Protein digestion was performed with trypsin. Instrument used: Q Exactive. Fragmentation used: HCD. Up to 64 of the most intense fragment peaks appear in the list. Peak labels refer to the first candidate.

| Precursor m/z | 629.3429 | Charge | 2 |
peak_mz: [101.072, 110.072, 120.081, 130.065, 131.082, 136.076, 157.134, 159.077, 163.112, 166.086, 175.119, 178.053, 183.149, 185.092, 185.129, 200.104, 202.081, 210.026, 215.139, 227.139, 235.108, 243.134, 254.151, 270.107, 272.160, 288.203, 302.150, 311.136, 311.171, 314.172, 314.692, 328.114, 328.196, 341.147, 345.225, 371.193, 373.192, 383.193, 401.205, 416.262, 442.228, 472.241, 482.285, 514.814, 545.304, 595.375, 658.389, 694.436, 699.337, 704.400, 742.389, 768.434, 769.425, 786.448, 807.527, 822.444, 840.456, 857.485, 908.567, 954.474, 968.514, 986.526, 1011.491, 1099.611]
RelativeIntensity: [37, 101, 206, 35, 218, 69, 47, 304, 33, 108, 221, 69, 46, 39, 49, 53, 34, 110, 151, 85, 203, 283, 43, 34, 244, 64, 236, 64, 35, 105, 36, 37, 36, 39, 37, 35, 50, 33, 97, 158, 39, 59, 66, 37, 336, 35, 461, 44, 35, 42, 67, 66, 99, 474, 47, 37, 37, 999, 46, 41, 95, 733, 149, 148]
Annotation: [(175.119, "y1"), (288.203, "y2"), (416.262, "y3"), (545.304, "y4"), (658.389, "y5"), (786.448, "y6"), (857.485, "y7"), (986.526, "y8"), (1099.611, "y9"), (159.077, "b2"), (272.160, "b3"), (401.205, "b4"), (472.241, "b5"), (768.434, "y6-H2O"), (769.425, "y6-NH3"), (840.456, "y7-NH3"), (968.514, "y8-H2O"), (254.151, "b3-H2O"), (383.193, "b4-H2O"), (131.082, "a2"), (157.134, "internal AL-CO"), (185.129, "internal AL"), (200.104, "internal AQ"), (215.139, "internal LE-CO"), (243.134, "internal LE"), (314.172, "internal ALE"), (371.193, "internal QLE"), (442.228, "internal LEAQ"), (101.072, "Q immonium")]
Top candidate: SALEAQLEQLR
Reliability: 0.99
Modifications: none
Calculated monoisotopic mass: 1256.6725 Da
Mass error: -1.0 ppm
Explained intensity: 70%
Cleavages seen: 9 of 10
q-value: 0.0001
Measured neutral mass: 1256.671 Da